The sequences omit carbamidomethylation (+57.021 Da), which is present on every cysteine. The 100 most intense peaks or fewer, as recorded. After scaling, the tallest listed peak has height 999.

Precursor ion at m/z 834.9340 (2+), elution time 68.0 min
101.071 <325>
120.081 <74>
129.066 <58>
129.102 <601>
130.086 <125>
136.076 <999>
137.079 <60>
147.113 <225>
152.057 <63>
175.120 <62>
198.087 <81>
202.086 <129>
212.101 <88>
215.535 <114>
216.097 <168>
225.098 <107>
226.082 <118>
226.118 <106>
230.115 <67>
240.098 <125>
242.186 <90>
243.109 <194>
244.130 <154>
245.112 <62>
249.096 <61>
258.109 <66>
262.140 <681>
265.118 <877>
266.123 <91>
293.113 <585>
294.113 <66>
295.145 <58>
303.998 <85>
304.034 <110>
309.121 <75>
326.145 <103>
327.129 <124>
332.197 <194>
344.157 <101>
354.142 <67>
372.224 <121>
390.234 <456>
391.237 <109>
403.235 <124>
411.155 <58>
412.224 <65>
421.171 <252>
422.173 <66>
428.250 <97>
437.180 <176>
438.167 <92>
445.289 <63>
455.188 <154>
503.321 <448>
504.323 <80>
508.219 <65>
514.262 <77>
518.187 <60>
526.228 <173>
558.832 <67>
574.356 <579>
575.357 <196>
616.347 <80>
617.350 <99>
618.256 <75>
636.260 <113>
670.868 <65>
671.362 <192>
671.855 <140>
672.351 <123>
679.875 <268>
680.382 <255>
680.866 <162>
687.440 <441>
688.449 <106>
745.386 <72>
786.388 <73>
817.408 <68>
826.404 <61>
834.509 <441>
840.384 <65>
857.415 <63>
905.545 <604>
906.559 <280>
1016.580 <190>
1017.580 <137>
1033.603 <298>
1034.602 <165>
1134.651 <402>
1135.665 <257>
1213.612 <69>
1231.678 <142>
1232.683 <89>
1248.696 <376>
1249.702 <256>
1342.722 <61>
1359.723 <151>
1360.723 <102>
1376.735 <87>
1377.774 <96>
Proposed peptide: YEQNTQAFLALKDK, secure
Formula: C75H117N19O24; Theoretical neutral mass: 1667.8519 Da; Intensity explained: 74%; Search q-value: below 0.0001; Measured neutral mass: 1667.853 Da
Marked peaks:
- y1, 147.113
- y2, 262.140
- y3, 390.234
- y4, 503.321
- y5, 574.356
- y6, 687.440
- y8, 905.545
- y9, 1033.603
- y10, 1134.651
- y11, 1248.696
- b2, 293.113
- b3, 421.171
- b5, 636.260
- y1-H2O, 129.102
- y1-NH3, 130.086
- y2-H2O, 244.130
- y2-NH3, 245.112
- y3-H2O, 372.224
- y9-NH3, 1016.580
- y11-NH3, 1231.678
- y12-NH3, 1359.723
- y12-H2O 2+, 679.875
- b4-NH3, 518.187
- b5-H2O, 618.256
- a2, 265.118
- int(NT-H2O), 198.087
- int(TQ-H2O), 212.101
- int(NT), 216.097
- int(TQ), 230.115
- int(EQ-H2O), 240.098
- int(LK), 242.186
- int(QN), 243.109
- int(EQ), 258.109
- int(QNT-H2O), 326.145
- int(AFL), 332.197
- int(QNT), 344.157
- int(AFLA), 403.235
- int(ALKD), 428.250
- imm. Q, 101.071
- imm. F, 120.081
- imm. Y, 136.076
- imm. Y isotope, 137.079
- a2 isotope, 266.123
- y3 isotope, 391.237
- b3 isotope, 422.173
- y4 isotope, 504.323
- y5 isotope, 575.357
- y12-H2O 2+ isotope, 680.382
- y6 isotope, 688.449
- y9-NH3 isotope, 1017.580
- y9 isotope, 1034.602
- y10 isotope, 1135.665
- y11-NH3 isotope, 1232.683
- y11 isotope, 1249.702
- y12-NH3 isotope, 1360.723

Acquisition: Species: Helicobacter cinaedi CCUG 18818 = ATCC BAA-847. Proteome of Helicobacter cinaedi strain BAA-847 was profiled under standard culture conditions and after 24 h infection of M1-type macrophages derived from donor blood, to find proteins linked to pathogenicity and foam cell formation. Digestion enzyme: trypsin. These spectra were measured on Q Exactive HF.